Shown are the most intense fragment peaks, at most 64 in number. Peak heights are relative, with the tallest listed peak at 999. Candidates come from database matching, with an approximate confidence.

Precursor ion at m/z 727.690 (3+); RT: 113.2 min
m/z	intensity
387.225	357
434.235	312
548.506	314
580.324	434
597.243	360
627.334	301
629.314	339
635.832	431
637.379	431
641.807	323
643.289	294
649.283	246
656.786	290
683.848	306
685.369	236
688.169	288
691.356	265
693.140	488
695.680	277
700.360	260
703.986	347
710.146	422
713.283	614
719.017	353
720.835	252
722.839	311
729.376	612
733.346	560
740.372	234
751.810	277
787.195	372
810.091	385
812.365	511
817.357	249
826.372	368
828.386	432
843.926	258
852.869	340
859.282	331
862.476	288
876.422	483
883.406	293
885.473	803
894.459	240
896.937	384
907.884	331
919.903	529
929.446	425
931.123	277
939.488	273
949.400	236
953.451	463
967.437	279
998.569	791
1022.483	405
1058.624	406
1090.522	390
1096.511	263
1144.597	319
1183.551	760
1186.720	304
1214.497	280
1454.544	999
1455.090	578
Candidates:
#1 TDRNVISVLSGQVVEM[Oxidation]FDR, 0.90
Modifications: oxidation on M16 | Molecular formula: C92H153N27O32S | Monoisotopic mass: 2180.0896 Da | Share of listed intensity explained: 24% | Backbone bonds with an ion: 6 of 18 | Protein: Protein FAM83G (FAM83G, A6ND36) | Residues: 280-298 | Protein's organism: Homo sapiens
Peak assignments:
387.225	357	int. SVLS
434.235	312	b8-H2O 2+
548.506	314	?
580.324	434	?
597.243	360	?
627.334	301	b12-NH3 2+
629.314	339	?
635.832	431	b12 2+
637.379	431	?
641.807	323	?
643.289	294	?
649.283	246	?
656.786	290	?
683.848	306	?
685.369	236	b13 2+
688.169	288	?
691.356	265	?
693.140	488	?
695.680	277	?
700.360	260	?
703.986	347	?
710.146	422	?
713.283	614	y5
719.017	353	?
720.835	252	?
722.839	311	?
729.376	612	?
733.346	560	y13-NH3 2+
740.372	234	?
751.810	277	?
787.195	372	?
810.091	385	?
812.365	511	y6
817.357	249	?
826.372	368	?
828.386	432	?
843.926	258	?
852.869	340	?
859.282	331	?
862.476	288	?
876.422	483	?
883.406	293	?
885.473	803	b8
894.459	240	?
896.937	384	?
907.884	331	?
919.903	529	?
929.446	425	?
931.123	277	?
939.488	273	?
949.400	236	?
953.451	463	?
967.437	279	?
998.569	791	b9
1022.483	405	?
1058.624	406	?
1090.522	390	?
1096.511	263	y9
1144.597	319	?
1183.551	760	y10
1186.720	304	?
1214.497	280	?
1454.544	999	?
1455.090	578	?

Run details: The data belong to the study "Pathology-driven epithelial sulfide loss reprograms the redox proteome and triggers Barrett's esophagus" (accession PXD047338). The origin of the sample is Homo sapiens. Sample conditions: material: esophageal biopsy. Enzyme used for proteolysis: trypsin. Spectra from timsTOF Pro 2.